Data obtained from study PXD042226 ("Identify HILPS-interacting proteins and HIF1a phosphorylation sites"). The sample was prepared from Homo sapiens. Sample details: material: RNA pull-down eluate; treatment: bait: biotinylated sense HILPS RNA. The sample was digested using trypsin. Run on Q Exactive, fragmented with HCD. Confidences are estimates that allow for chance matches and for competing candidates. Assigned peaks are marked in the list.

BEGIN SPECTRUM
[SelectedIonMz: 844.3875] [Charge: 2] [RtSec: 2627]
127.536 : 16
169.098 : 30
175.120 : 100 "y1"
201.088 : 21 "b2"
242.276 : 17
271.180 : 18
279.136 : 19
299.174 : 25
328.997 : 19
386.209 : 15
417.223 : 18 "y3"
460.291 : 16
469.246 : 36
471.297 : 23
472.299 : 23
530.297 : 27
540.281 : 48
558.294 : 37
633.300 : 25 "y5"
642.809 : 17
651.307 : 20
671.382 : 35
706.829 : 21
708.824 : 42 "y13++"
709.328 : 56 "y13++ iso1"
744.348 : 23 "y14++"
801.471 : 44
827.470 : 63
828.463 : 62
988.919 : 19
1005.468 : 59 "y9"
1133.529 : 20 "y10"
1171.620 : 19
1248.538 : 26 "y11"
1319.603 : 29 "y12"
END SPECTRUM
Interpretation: AEAPADQGSEVTDNQR
Probability: 0.99
PTMs: none; Formula: C66H106N22O30; Calculated mass: 1686.7445 Da; Precursor error: +9.4 ppm; Cleavages seen: 9 of 15; Protein match: Coiled-coil domain-containing protein 8 (CCDC8, Q9H0W5); Observed mass: 1686.760 Da; Stretches of unproven order: A1-E2, G8-V11, T12-D13, N14-Q15